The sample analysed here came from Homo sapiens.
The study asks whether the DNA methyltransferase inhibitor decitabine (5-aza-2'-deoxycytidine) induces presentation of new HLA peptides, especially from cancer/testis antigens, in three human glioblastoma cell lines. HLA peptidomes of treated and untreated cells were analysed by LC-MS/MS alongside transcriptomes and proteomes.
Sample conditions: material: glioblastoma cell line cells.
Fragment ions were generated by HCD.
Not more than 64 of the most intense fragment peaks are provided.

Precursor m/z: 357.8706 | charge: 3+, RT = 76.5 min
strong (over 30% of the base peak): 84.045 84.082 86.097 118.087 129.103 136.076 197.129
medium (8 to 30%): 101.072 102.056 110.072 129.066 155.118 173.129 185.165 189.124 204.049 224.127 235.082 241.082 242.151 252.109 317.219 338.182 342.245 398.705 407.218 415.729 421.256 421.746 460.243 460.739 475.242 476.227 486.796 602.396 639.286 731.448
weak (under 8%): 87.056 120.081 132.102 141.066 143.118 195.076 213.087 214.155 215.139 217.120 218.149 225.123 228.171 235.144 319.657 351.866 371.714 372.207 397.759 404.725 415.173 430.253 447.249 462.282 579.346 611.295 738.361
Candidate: QLNHYVKAV
ID confidence: firm, 99%
Other candidates: n/a
Modified residues: none; Calculated mass: 1070.5873 Da; Protein: E3 SUMO-protein ligase NSE2 (NSMCE2, Q96MF7); Location: 74-82; Species: Homo sapiens; Neutral mass: 1070.590 Da
Peak identities: 84.045 = imm Q-NH3, 84.082 = imm K-NH3, 86.097 = imm L/I, 87.056 = imm N, 101.072 = a1, 110.072 = imm H, 118.087 = y1, 136.076 = imm Y, 189.124 = y2, 214.155 = a2, 225.123 = b2-NH3, 242.151 = b2, 317.219 = y3, 319.657 = b5-H2O²⁺, 338.182 = b3-H2O, 351.866 = precursor-H2O³⁺, 407.218 = y7-NH3²⁺, 415.173 = internal-NHY, 415.729 = y7²⁺, 475.242 = b4-H2O, 476.227 = b4-NH3, 579.346 = y5, 639.286 = b5-NH3, 738.361 = b6-NH3